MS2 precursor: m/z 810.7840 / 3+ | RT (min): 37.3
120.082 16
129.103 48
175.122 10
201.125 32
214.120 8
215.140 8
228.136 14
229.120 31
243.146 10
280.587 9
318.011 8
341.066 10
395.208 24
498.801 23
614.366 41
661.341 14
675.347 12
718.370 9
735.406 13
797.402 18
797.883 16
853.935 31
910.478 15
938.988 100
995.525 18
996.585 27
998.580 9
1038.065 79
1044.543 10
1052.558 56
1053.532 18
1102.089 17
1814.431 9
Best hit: INKPGGVYMLPELPSVVPGALTR plus a sodium ion in place of a proton (+21.982 Da), site not determined
Posterior probability: 0.40
Precursor neutral mass: 2429.330 Da
Identified fragments: 175.122 y1, 614.366 y6, 996.585 y10, 498.801 y10++, 1038.065 y20++, 1102.089 y21++, 228.136 b2, 661.341 b12++, 214.120 internal GGV

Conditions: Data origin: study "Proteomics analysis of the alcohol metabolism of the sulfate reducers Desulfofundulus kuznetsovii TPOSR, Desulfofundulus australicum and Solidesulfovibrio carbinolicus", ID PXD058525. Experimental condition: material: cells; genotype: wild type; treatment: electron donor: ethanol; dose: 20 mM; medium: sulfate basal medium with cobalt and vitamin B12; time: mid-exponential phase. Proteins were cut into peptides with trypsin. Fragment spectra were generated by HCD and measured on Orbitrap Exploris 480.